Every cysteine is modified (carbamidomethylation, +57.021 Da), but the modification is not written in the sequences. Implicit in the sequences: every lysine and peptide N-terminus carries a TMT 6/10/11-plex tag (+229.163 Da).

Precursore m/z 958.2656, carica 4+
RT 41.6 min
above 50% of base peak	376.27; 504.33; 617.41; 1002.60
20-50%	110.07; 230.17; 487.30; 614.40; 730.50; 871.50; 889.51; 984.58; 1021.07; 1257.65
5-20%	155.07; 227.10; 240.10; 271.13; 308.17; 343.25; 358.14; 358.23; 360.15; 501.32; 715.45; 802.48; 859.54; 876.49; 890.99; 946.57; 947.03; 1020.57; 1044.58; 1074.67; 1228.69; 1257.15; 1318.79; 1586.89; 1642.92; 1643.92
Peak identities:
376.27	y1 +K
504.33	y2 +Q
617.41	y3 +I
730.50	y4 +L
859.54	y5 +E
946.57	y6 +S
343.25	b1 +L
501.32	b3 +TG
614.40	b4 +L
715.45	b5 +T
802.48	b6 +S
889.51	b7 +S
1002.60	b8 +I
1228.69	b10 +PE
1642.92	b14
947.03	b16²⁺ +HL
1020.57	b17²⁺ +F
1257.15	b21²⁺
487.30	y2-NH3
871.50	b7-H2O
984.58	b8-H2O
227.10	int(PE)
308.17	int(LGH)
358.14	int(PEM)
110.07	imm(H)
230.17	cleaved tag
1021.07	b17²⁺+i
1643.92	b14+i
Peptide candidates:
1. LTGLTSSIPEMILGHLFSQEELSGNSELIQK - 99%
Mods: only the fixed ones
Precursor error: -6.7 ppm
Bond coverage: 18 of 30
Residues whose order the peaks leave open: T2-G3, P9-E10, M11-G14, H15-L16, S18-E21, L22-N25

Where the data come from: The digestion used trypsin. Fragmentation technique: HCD.